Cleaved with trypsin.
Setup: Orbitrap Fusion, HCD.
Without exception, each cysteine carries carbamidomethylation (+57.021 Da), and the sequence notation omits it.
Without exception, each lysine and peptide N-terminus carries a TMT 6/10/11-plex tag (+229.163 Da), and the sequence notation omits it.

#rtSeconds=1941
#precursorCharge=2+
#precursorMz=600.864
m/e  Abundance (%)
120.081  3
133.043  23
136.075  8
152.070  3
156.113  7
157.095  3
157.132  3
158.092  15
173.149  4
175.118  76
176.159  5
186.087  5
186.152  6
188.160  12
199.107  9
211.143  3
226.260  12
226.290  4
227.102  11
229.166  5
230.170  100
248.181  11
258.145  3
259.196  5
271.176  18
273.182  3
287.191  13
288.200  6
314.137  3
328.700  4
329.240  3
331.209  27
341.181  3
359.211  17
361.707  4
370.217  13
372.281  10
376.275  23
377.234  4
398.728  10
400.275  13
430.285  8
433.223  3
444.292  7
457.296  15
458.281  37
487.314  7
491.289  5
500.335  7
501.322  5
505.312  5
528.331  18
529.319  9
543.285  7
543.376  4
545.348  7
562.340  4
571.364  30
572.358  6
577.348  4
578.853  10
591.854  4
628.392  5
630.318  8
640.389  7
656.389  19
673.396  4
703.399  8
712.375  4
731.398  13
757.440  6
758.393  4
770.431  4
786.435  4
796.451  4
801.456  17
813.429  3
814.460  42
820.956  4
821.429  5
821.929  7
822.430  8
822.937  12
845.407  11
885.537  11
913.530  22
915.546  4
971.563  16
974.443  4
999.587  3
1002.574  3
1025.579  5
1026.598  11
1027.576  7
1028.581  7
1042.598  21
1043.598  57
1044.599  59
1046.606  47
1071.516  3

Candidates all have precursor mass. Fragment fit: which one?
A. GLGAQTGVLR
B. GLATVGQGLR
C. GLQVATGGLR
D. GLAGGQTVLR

A, that is, GLGAQTGVLR. Match counts for b and y ions: 13 for A, 8 for B, 9 for C and 10 for D.

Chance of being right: 99%
Ions assigned: y1 at 175.118; y2 at 288.200; y4 at 444.292; y6 at 673.396; y8 at 801.456; b1 at 287.191; b2 at 400.275; b3 at 457.296; b4 at 528.331; b5 at 656.389; b6 at 757.440; b7 at 814.460; b8 at 913.530; y1-NH3 at 158.092; y2-NH3 at 271.176; b7-H2O at 796.451; a1 at 259.196; a2 at 372.281; a4 at 500.335; a5 at 628.392; a8 at 885.537; int(TGV) at 258.145; tag ion at 230.170